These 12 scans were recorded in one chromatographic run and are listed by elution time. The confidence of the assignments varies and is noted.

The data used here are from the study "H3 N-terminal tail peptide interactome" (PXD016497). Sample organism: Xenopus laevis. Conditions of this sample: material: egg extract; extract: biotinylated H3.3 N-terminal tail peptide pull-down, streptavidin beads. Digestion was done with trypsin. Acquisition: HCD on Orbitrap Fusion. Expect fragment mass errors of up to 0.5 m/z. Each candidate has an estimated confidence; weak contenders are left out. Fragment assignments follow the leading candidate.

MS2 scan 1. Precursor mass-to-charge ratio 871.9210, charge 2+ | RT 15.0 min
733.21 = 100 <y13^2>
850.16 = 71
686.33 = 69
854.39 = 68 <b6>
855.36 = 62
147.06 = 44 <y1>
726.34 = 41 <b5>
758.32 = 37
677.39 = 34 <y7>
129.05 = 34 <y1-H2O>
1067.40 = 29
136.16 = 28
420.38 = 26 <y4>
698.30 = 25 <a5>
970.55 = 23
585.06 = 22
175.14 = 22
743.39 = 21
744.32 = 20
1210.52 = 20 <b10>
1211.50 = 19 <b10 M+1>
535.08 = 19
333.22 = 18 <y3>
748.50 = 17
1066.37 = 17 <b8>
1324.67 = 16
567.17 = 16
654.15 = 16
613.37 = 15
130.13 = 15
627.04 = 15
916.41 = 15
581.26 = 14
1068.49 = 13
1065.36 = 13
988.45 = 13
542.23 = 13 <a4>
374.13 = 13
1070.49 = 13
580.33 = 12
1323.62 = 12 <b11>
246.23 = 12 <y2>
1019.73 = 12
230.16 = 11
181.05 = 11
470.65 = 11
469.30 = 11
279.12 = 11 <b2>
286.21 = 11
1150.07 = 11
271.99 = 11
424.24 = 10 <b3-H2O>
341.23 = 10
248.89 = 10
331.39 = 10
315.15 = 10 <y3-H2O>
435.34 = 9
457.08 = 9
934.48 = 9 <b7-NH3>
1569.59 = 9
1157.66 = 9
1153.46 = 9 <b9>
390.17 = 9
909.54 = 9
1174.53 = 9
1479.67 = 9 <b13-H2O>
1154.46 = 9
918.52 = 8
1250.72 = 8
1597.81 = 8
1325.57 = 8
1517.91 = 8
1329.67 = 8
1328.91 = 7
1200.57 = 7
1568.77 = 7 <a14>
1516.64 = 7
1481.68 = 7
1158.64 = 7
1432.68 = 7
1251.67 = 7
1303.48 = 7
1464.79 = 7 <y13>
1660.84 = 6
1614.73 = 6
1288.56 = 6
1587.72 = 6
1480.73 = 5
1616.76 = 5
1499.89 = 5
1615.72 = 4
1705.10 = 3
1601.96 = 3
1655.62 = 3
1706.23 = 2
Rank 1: YDYQRQPDSGISSVK (prob. 99%)
Mods: none | Molecular formula: C75H115N21O27 | Organism: Xenopus laevis | Neutral mass: 1741.827 Da | Order taken from the database: Y1-D2, Y3-R5, P7-D8

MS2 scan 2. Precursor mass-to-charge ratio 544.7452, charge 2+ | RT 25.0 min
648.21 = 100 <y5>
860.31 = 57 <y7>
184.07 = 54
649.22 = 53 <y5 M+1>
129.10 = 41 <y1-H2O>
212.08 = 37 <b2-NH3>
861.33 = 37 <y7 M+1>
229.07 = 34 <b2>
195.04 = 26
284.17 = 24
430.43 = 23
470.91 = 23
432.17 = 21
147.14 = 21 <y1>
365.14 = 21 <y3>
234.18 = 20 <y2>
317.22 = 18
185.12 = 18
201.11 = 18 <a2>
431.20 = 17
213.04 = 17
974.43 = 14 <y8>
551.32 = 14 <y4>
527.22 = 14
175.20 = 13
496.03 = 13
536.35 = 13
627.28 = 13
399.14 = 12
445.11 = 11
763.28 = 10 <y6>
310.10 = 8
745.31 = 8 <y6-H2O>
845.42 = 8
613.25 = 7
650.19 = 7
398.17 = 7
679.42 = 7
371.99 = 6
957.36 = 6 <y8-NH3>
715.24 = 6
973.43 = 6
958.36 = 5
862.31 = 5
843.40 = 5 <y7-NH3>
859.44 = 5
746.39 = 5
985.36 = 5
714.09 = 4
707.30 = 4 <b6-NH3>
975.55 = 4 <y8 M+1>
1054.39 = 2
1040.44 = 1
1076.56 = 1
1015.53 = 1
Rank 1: NNPDPWMSK (prob. 99%)
Mods: none | Molecular formula: C47H69N13O15S | Organism: Xenopus laevis | Neutral mass: 1087.476 Da | Order taken from the database: none

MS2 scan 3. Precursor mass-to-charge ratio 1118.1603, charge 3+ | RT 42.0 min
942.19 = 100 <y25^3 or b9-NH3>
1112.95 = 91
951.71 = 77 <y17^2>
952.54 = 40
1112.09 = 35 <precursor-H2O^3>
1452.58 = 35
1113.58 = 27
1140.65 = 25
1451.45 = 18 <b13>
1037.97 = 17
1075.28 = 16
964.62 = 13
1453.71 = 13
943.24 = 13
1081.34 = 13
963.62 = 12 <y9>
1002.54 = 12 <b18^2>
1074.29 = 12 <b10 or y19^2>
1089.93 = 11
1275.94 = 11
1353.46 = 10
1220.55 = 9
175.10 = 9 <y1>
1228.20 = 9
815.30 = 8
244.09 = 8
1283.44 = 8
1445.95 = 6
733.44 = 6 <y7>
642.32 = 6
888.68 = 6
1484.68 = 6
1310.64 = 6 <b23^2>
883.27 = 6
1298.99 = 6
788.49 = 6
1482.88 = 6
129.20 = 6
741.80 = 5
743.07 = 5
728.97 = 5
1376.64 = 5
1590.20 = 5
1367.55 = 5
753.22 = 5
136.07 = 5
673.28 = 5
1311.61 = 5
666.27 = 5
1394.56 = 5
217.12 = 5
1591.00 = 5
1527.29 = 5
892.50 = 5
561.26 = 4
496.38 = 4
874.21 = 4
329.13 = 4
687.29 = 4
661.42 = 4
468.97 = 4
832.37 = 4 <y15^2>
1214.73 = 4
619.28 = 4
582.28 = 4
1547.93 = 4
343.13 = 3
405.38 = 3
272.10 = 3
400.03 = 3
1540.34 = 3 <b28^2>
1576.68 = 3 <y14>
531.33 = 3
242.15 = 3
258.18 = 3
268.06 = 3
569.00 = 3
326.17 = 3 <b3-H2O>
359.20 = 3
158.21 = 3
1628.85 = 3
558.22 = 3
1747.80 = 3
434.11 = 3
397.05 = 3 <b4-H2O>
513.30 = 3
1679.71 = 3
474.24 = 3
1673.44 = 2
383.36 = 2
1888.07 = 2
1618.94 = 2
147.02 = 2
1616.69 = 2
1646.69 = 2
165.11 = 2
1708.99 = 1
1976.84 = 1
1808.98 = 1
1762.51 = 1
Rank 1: [Acetyl]-AETADGSREDMMDHTSQVRDDTEISSTAVR (prob. 90%)
Mods: acetylation on the N-terminus | Molecular formula: C131H214N42O57S2 | Organism: Xenopus laevis | Neutral mass: 3351.459 Da | Order taken from the database: A1-D13, H14-T15, Q17-V18, R19-D21, T22-E23, I24-A28

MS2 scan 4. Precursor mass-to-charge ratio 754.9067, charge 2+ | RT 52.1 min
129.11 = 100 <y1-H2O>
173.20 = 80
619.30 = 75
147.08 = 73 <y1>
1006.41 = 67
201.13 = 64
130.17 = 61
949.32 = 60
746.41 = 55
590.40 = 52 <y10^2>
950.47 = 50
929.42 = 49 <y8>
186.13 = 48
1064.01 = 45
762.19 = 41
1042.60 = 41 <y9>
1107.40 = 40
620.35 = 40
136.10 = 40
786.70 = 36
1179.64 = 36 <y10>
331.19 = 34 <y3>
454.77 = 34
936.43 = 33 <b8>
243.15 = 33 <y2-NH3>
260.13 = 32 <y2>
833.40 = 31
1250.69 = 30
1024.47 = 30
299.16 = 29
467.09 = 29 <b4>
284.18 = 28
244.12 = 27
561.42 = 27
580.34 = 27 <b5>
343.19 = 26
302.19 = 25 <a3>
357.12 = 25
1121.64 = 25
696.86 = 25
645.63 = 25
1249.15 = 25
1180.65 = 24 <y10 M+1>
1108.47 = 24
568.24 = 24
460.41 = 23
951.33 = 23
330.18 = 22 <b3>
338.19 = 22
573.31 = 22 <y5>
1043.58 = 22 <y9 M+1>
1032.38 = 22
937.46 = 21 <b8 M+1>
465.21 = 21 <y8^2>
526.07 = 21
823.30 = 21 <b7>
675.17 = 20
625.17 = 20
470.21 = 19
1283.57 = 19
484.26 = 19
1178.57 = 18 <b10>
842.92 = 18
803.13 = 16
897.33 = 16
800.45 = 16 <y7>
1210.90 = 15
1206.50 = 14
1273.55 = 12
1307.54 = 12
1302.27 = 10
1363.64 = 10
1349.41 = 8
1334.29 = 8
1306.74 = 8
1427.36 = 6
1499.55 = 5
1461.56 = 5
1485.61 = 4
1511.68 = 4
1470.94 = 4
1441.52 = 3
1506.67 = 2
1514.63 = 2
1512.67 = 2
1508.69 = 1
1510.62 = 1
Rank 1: SNQHLENILEAIK (prob. 99%)
Mods: none | Molecular formula: C65H109N19O22 | Neutral mass: 1507.799 Da | Order taken from the database: S1-Q3, L9-E10

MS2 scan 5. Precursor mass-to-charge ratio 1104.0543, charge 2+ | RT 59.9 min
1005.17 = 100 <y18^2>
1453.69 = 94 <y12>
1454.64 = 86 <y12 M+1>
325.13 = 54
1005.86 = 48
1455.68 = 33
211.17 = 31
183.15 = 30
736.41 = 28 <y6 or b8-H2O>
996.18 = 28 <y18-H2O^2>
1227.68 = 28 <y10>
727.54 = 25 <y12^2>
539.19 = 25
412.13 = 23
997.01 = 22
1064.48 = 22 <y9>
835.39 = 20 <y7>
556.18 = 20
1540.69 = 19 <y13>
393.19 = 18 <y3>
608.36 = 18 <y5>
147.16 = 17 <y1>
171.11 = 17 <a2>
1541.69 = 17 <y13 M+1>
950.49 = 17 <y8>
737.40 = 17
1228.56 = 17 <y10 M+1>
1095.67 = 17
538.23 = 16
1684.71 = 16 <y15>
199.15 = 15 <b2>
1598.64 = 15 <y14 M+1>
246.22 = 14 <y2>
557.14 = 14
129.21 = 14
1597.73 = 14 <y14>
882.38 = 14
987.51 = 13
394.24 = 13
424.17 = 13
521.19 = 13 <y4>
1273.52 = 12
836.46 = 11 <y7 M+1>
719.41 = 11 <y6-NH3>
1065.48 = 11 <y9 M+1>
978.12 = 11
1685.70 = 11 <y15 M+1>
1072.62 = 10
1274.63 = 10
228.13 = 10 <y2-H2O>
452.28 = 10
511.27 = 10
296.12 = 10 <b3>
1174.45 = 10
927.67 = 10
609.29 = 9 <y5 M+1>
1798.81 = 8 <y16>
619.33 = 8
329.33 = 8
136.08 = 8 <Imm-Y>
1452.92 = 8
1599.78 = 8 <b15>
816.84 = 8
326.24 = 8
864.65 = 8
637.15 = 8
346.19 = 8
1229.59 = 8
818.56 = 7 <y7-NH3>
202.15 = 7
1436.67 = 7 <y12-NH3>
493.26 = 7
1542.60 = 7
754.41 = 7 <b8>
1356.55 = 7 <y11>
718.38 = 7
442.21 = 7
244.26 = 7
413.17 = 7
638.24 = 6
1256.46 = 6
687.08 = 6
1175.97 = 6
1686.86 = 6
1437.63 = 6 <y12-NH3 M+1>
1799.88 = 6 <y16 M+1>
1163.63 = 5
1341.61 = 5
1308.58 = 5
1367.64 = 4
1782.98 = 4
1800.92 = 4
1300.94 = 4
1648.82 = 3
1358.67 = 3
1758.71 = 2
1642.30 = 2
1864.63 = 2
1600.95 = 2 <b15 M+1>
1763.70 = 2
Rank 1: VVPLNSGSPEYNDVQSQFVK (prob. 99%)
Mods: none | Molecular formula: C98H151N25O33 | Organism: Xenopus laevis | Neutral mass: 2206.094 Da | Order taken from the database: V14-Q15

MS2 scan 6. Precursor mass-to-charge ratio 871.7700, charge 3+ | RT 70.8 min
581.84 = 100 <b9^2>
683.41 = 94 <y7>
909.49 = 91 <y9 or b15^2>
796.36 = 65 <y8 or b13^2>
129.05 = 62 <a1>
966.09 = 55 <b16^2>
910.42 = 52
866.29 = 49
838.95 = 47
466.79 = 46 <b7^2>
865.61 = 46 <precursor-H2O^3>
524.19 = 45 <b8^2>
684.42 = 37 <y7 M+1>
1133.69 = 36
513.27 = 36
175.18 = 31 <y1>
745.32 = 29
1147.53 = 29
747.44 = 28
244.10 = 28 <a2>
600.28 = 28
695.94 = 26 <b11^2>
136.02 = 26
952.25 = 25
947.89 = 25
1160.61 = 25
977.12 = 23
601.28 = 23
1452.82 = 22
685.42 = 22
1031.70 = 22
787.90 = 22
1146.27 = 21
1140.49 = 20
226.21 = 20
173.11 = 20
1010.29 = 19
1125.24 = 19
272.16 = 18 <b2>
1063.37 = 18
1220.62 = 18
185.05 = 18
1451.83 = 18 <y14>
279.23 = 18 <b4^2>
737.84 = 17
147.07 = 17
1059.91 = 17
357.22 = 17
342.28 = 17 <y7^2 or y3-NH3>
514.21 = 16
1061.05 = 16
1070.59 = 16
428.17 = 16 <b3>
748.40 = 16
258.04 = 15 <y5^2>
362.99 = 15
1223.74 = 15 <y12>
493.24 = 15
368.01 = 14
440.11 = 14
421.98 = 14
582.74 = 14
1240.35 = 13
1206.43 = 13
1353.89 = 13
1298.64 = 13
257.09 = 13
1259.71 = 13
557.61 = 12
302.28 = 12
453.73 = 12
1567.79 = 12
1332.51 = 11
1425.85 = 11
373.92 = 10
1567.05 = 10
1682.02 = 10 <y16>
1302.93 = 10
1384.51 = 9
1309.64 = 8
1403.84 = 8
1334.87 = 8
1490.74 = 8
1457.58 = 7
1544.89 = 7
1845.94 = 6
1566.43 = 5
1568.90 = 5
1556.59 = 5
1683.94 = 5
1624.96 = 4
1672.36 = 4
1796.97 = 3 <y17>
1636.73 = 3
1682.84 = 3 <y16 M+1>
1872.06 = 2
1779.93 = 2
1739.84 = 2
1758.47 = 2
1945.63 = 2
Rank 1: RDREMEDDDVESNLLLPAGVALR (prob. 99%)
Mods: none | Molecular formula: C108H181N33O40S | Neutral mass: 2612.288 Da | Order taken from the database: R1-D2, M5-E6, V10-E11, S12-L16, P17-A18, G19-L22

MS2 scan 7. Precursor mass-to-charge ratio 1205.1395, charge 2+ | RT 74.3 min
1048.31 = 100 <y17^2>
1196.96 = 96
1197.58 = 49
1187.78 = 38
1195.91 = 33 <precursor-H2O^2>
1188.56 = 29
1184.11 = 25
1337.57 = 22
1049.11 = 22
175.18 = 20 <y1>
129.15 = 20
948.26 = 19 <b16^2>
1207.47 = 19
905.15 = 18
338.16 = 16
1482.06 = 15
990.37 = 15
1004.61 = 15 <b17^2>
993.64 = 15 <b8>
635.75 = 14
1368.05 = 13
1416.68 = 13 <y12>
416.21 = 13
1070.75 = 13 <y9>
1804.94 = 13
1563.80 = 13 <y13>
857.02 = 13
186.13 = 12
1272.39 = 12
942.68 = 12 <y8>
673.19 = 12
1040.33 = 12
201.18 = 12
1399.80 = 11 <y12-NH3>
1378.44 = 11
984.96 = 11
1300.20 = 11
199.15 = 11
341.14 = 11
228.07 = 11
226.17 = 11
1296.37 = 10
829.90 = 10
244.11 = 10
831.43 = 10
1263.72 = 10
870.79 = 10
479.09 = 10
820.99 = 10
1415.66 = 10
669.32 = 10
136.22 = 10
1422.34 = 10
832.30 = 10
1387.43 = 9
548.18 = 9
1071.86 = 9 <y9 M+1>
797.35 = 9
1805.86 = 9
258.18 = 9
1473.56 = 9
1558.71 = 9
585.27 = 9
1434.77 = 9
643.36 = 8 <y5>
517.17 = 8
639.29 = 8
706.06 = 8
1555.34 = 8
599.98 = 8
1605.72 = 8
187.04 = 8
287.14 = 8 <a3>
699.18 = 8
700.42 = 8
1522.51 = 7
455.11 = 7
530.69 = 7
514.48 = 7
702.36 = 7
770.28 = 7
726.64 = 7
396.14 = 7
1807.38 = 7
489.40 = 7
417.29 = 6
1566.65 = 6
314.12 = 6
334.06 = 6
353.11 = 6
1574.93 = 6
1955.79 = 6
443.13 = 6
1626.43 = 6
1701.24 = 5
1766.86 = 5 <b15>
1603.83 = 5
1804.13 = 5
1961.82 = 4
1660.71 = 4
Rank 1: KADREVFFMNTQSIVQLVQR (prob. 99%)
Mods: none | Molecular formula: C106H173N31O31S | Organism: Xenopus laevis | Neutral mass: 2408.264 Da | Order taken from the database: K1-D3, R4-F7, M9-T11, S13-V15, V18-Q19

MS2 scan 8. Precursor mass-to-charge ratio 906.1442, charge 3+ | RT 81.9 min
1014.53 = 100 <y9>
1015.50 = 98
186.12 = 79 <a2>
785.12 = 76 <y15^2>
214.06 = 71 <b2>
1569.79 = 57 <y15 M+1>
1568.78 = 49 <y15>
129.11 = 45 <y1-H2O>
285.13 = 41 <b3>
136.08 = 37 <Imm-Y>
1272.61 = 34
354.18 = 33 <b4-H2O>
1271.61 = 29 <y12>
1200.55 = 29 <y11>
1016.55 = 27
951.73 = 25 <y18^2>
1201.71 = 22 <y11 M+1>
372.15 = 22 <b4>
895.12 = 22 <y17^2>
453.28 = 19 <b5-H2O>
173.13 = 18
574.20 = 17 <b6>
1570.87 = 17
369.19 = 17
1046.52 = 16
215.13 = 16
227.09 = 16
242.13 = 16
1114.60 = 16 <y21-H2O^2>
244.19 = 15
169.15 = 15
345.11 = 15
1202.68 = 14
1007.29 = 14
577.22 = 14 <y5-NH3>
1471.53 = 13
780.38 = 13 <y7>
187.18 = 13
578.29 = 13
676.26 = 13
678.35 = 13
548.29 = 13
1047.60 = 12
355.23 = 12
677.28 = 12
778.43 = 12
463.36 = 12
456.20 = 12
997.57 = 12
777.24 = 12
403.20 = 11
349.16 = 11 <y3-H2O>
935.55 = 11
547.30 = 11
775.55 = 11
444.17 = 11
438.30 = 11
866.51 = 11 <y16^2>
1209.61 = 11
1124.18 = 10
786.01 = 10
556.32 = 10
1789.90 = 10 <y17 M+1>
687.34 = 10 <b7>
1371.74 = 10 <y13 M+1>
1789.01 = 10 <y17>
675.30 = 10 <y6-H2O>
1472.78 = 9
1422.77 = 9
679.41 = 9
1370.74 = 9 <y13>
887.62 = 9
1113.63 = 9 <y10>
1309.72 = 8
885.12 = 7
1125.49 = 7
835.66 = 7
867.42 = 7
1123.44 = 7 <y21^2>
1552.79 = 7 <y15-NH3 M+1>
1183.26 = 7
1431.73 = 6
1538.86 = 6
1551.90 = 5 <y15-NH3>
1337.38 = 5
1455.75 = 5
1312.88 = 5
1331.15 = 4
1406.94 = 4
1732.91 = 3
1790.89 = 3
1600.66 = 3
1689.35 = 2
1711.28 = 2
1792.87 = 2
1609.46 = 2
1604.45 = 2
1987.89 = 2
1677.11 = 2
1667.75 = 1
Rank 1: NVASVCLQIGYPTVASVPHSVINGYK (prob. 99%)
Mods: none | Molecular formula: C122H194N32O36S | Neutral mass: 2715.411 Da | Order taken from the database: N1-V2, P12-T13, P18-H19, S20-K26

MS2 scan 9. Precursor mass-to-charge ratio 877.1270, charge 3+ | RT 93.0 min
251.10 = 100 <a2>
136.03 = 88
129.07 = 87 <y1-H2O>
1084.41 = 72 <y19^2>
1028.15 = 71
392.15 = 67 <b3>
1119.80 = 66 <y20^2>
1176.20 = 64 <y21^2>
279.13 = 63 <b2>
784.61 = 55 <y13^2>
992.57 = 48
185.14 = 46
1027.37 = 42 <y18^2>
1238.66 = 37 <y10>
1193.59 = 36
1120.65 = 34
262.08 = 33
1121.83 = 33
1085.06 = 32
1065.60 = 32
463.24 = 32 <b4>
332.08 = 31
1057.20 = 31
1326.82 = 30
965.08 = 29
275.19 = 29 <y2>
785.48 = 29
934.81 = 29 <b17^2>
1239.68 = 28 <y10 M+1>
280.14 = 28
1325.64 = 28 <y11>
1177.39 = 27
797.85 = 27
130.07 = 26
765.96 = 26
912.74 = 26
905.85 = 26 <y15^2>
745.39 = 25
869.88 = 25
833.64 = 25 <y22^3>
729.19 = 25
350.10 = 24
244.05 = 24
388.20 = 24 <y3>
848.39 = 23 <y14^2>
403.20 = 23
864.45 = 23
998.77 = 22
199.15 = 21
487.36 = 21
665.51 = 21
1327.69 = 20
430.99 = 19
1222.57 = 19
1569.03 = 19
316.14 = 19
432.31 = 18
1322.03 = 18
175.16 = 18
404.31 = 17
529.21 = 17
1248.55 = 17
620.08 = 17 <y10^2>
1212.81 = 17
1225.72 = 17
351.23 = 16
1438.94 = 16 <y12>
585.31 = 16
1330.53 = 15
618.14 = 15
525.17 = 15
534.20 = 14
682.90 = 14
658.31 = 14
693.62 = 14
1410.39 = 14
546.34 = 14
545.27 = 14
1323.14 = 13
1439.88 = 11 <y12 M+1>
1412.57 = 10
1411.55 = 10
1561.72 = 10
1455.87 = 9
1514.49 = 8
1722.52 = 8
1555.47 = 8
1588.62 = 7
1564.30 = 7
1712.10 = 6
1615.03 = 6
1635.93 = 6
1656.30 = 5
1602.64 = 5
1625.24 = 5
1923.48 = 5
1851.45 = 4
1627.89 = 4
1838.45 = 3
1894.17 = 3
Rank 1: MFLALAGDDKEISPHELFNILQK (prob. 99%)
Mods: none | Molecular formula: C120H189N29O35S | Neutral mass: 2628.359 Da | Order taken from the database: A6-D8, P14-L17, F18-I20, Q22-K23

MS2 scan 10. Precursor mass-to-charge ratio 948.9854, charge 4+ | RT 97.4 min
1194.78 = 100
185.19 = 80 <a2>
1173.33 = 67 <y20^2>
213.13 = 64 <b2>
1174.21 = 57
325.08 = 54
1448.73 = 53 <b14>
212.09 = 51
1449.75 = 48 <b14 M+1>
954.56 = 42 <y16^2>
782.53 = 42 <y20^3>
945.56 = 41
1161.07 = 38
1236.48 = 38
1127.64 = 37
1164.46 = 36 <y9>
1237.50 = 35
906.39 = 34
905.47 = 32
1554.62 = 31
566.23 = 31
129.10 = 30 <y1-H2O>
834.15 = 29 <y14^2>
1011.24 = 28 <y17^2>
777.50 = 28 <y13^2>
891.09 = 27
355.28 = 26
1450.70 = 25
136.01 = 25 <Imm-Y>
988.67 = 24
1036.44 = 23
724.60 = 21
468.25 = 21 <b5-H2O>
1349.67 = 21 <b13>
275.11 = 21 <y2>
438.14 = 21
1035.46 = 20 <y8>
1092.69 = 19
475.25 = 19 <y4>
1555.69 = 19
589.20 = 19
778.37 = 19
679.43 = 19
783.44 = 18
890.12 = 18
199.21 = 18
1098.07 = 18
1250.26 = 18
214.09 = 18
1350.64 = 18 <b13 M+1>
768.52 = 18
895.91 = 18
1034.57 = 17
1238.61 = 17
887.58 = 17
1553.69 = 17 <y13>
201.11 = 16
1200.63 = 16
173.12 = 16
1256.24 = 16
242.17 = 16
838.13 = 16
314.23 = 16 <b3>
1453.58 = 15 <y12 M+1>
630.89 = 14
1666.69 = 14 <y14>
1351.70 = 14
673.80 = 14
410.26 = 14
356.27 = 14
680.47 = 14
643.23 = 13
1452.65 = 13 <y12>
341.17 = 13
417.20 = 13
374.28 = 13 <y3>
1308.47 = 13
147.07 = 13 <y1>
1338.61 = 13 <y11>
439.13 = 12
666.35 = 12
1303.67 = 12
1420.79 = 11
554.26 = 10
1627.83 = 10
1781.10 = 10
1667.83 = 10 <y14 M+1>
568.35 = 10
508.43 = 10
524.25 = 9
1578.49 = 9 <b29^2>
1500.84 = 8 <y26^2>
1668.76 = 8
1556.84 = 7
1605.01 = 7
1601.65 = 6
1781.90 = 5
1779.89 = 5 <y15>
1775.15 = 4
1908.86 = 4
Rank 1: VLTTAGSYVRDDAVPNLIQLITNSSEMHEYTVQK (prob. 99%)
Mods: none | Molecular formula: C165H266N44O56S | Organism: Xenopus laevis | Neutral mass: 3791.912 Da | Order taken from the database: V1-L2, T4-Y8, V9-A13, P15-L17, M27-E29

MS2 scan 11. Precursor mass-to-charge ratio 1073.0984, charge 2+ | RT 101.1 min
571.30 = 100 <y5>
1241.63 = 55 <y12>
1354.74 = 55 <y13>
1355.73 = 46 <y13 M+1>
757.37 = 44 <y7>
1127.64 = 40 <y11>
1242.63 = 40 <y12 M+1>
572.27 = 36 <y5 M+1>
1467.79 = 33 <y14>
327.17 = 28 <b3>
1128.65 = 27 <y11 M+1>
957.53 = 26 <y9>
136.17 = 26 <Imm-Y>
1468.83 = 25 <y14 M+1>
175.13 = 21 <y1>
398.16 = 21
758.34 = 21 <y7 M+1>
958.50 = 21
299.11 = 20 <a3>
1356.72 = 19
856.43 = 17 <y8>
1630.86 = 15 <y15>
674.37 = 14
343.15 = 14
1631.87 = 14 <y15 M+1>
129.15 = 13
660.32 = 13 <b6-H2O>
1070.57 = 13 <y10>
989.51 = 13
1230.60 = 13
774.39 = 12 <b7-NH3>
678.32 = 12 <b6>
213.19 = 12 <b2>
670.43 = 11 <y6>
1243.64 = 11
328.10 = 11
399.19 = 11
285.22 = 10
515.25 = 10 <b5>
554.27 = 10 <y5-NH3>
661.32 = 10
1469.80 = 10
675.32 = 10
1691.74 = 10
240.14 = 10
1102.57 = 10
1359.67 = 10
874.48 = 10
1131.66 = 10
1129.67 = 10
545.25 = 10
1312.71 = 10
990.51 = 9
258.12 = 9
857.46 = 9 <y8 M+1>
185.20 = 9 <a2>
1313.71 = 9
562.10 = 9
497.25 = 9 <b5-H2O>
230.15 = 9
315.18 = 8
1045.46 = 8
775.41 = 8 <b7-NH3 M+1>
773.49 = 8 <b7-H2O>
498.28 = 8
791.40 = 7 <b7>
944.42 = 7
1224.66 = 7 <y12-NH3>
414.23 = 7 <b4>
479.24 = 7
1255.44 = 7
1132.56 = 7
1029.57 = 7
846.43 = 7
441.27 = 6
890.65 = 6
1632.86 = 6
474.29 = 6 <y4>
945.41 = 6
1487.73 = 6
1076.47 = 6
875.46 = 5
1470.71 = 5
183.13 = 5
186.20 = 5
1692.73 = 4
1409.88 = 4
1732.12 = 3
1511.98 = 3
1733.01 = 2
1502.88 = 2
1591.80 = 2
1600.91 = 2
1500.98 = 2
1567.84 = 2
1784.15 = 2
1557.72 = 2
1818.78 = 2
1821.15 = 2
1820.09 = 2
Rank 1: VLNSTYIINGLTVSVPGLER (prob. 50%) or VLNSTYILNGLTVSVPGLER (prob. 50%)
The I/L forms fit the peaks equally well.
Neutral mass: 2144.182 Da

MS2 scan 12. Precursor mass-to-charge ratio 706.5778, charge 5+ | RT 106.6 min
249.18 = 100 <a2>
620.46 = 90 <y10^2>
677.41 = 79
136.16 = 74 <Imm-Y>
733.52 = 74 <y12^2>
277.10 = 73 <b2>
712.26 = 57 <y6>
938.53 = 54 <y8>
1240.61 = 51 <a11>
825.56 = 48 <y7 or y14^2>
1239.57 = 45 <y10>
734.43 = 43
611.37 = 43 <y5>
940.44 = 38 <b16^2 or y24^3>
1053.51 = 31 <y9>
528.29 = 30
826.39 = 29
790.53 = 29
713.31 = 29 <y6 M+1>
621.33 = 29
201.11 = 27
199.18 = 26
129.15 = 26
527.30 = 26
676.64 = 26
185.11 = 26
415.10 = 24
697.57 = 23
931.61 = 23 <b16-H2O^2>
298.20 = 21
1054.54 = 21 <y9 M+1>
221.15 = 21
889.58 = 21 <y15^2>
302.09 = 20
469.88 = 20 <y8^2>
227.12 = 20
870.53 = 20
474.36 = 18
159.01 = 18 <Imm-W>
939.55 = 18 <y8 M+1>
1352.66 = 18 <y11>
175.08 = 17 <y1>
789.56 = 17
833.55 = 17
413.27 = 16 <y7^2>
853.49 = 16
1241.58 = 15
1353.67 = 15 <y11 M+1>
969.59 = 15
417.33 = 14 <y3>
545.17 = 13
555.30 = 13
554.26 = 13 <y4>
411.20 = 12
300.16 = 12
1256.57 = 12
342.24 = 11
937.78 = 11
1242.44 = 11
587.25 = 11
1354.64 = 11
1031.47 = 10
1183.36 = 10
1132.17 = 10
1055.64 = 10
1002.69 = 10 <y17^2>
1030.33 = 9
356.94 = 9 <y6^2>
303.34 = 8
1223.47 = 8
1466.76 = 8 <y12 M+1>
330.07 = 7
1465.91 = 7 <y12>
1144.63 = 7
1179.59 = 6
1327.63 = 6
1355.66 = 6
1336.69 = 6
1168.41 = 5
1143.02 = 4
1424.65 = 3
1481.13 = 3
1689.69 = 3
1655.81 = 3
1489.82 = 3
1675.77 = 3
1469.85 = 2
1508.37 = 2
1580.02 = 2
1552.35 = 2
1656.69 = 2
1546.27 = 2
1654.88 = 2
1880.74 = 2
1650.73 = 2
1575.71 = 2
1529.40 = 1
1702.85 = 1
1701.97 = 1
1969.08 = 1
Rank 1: YLVTFSPLMDTKEEPQAIIIWDILTGHNKR (prob. 99%)
Mods: none | Molecular formula: C162H254N40O46S | Neutral mass: 3527.853 Da | Order taken from the database: Y1-L2, V3-E13, E14-P15, Q16-I18, N28-K29